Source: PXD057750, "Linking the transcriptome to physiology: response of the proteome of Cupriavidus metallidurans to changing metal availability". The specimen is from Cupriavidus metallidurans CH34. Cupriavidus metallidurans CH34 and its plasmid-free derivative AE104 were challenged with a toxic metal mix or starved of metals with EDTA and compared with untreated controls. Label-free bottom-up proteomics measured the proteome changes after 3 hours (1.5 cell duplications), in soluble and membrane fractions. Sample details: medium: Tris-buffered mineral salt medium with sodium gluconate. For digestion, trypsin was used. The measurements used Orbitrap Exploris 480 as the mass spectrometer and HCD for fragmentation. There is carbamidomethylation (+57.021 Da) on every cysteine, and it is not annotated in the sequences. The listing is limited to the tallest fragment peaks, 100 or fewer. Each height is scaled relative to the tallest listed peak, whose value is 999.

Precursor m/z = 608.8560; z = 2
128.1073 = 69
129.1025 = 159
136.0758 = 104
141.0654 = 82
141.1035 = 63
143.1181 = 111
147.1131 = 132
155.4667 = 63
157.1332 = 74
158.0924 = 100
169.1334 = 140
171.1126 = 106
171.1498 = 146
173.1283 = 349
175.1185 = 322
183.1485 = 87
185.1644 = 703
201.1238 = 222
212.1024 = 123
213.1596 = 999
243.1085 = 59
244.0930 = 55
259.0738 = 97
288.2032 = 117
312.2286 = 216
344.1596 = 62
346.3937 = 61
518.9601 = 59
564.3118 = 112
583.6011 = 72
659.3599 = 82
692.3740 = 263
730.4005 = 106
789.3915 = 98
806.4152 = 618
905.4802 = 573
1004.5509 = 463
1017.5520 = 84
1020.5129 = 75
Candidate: VLVVNGAFELR
Est. probability: 99%
Elemental formula: C56H93N15O15
Calculated monoisotopic mass: 1215.6976 Da
Error: -0.1 ppm
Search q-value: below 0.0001
Protein's organism: Cupriavidus metallidurans
Peak identities: 175.1185 [y1], 288.2032 [y2], 564.3118 [y4], 692.3740 [y6], 806.4152 [y7], 905.4802 [y8], 1004.5509 [y9], 213.1596 [b2], 312.2286 [b3], 158.0924 [y1-17], 789.3915 [y7-17], 185.1644 [a2], 243.1085 [int. NGA]